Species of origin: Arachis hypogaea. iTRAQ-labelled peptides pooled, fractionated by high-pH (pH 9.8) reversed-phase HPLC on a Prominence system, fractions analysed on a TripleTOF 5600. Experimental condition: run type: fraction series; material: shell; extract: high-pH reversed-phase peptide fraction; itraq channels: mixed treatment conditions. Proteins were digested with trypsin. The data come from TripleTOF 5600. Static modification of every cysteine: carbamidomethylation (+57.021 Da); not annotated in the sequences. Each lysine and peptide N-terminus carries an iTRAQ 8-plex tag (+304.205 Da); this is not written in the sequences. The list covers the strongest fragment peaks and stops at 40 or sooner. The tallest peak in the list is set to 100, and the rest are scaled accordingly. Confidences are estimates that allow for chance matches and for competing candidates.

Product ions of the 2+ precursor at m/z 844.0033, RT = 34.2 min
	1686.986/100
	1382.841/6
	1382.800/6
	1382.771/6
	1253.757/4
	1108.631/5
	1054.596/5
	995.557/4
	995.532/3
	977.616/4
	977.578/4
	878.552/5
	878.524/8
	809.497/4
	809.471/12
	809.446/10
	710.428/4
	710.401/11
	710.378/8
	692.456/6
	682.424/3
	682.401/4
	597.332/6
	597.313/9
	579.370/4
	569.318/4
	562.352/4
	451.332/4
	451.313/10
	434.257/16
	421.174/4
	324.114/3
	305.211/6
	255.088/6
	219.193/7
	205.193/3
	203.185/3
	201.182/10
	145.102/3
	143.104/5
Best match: EYLVWLQK [99%]
Chemical formula: C67[13C]14H127N17[15N]2O19; Monoisotopic mass: 1685.9966 Da; Bonds covered: 7 of 7; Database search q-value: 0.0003; Observed mass: 1685.992 Da
Explained peaks:
- 434.257: b1
- 809.471: b4
- 710.401: b3
- 451.313: y1
- 597.313: b2
- 305.211: tag ion
- 692.456: y3
- 1108.631: b6
- 878.552: y4
- 569.318: a2
- 579.370: y2
- 1253.757: y7
- 995.557: b5
- 682.401: a3
- 562.352: y2-NH3
- 977.616: y5